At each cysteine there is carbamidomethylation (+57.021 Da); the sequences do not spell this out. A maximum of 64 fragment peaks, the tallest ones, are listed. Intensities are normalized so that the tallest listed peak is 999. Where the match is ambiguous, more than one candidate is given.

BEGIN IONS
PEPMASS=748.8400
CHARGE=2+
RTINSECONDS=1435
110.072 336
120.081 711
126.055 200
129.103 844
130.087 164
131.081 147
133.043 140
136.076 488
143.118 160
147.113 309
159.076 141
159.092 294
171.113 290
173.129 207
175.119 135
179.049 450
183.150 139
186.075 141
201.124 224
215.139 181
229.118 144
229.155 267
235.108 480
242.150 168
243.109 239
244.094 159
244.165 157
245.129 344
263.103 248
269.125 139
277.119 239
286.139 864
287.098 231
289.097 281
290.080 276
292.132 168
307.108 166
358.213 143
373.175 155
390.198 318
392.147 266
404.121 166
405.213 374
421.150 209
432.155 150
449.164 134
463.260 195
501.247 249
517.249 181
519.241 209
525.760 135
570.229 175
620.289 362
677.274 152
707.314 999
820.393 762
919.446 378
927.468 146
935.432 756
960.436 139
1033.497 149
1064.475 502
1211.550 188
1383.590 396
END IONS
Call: IGDFEDLSTENEK, 99%
PTMs: none | Calculated mass: 1495.6678 Da | Bond coverage: 11 of 12 | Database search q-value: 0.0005 | Source protein: Aspartate--tRNA ligase, cytoplasmic (DPS1, P04802) | Protein's organism: Saccharomyces cerevisiae | Measured neutral mass: 1495.665 Da
Fragment assignments: 120.081 = Imm-F; 129.103 = y1-H2O; 130.087 = y1-NH3; 143.118 = a2; 147.113 = y1; 171.113 = b2; 173.129 = internal LS-CO; 201.124 = internal LS; 229.118 = internal DL; 235.108 = internal DF-CO; 244.094 = internal EN; 263.103 = internal DF; 277.119 = internal FE; 286.139 = b3; 373.175 = y3-NH3; 390.198 = y3; 392.147 = internal DFE; 449.164 = internal GDFE; 519.241 = y4; 620.289 = y5; 677.274 = b6; 707.314 = y6; 935.432 = y8; 960.436 = b9-H2O; 1064.475 = y9; 1211.550 = y10; 1383.590 = y12

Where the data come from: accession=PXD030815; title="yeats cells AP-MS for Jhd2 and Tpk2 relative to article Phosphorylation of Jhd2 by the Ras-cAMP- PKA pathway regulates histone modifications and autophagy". In terms of species, the sample is from Saccharomyces cerevisiae. The sample: material: affinity-purified protein complexes from cell lysate; medium: YPD rich medium; time: grown to OD600 1.0; extract: anti-FLAG or IgG bead affinity purification, on-bead trypsin digest. Peptides were produced with trypsin as the protease. Note that the data were acquired on Q Exactive HF with HCD fragmentation.